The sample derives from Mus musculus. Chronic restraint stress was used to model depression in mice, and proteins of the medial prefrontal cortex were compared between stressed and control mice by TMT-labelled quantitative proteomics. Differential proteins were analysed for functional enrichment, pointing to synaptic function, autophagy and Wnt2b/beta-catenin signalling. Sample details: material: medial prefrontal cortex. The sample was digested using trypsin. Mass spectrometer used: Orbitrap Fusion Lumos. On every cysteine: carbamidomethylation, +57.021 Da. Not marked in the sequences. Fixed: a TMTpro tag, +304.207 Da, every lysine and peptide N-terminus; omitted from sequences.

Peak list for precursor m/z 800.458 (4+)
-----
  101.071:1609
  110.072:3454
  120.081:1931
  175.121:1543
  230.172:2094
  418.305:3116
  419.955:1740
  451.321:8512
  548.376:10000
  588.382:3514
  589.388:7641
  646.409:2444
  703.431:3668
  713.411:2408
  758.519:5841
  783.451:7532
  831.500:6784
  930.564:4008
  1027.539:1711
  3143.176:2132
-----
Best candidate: LIDGQVIQLEDGSAAYVQHVPIPK, highly likely
Matched intensity: 61%
Backbone bonds with an ion: 8 of 23
From protein: Zinc finger protein 143 (Znf143, O70230)
Precursor neutral mass: 3197.803 Da
Peak annotations:
m/z 451.321: y1
m/z 548.376: y2
m/z 758.519: y4
m/z 418.305: b1
m/z 646.409: b3
m/z 703.431: b4
m/z 831.500: b5
m/z 930.564: b6
m/z 101.071: imm. Q
m/z 110.072: imm. H